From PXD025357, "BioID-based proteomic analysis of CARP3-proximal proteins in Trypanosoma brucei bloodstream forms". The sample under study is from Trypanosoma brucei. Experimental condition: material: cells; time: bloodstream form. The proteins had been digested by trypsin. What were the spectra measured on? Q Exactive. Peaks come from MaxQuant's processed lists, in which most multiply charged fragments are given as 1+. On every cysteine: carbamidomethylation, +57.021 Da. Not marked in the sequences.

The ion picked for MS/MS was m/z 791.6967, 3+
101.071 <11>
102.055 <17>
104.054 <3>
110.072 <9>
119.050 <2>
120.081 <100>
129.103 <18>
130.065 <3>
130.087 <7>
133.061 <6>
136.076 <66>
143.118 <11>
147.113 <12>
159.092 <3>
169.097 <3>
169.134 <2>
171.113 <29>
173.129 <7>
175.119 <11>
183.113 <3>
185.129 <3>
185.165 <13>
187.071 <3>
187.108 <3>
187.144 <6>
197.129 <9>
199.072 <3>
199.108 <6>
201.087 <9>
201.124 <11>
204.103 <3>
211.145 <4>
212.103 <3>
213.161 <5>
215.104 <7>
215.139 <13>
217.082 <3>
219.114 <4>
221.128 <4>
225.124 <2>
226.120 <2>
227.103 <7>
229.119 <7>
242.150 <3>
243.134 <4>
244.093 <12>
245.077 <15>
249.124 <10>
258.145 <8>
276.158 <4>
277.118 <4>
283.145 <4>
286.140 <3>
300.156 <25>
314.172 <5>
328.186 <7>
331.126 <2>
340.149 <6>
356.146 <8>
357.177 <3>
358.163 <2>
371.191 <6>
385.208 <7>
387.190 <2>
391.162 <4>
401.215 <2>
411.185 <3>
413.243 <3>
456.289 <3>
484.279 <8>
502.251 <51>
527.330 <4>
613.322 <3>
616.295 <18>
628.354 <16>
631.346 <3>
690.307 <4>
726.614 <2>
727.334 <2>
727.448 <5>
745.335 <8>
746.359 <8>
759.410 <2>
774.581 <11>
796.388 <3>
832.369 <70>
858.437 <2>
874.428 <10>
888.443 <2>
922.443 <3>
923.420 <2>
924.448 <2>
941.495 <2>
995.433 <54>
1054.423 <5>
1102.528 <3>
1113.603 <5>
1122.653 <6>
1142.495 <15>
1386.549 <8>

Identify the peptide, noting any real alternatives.
1) VAEIAFDQIDEFYSENPEEK (99%)

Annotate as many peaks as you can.
120.081 immonium F | 832.369 y7 | 136.076 immonium Y | 995.433 y8 | 502.251 y4 | 171.113 b2 | 300.156 b3 | 616.295 y5 | 129.103 y1-H2O | 102.055 immonium E | 1142.495 y9 | 245.077 internal DE | 215.139 internal EI-CO | 244.093 internal DQ | 147.113 y1 | 143.118 a2 | 201.124 internal ID-CO | 101.071 immonium Q | 874.428 b8 | 249.124 internal EF-CO | 201.087 internal AE | 484.279 b5 | 356.146 internal PEE | 258.145 y2-H2O | 1386.549 y11 | 745.335 y6 | 746.359 b7 | 385.208 internal AEIA | 130.087 y1-NH3 | 227.103 internal PE | 229.119 internal ID | 199.108 internal PE-CO | 340.149 internal IDE-H2O | 314.172 internal AEI | 243.134 internal EI | 219.114 internal AF | 277.118 internal EF | 276.158 y2 | 391.162 internal FDQ | 357.177 internal DQI | 199.072 internal SE-H2O | 185.129 internal IA | 1102.528 b10 | 631.346 b6 | 217.082 internal SE | 242.150 internal QI | 212.103 internal NP | 413.243 b4 | 225.124 internal EI-H2O | 387.190 y3-H2O | 358.163 internal IDE | 727.334 y6-H2O | 331.126 internal SEN

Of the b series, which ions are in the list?
b2, b3, b4, b5, b6, b7, b8 and b10.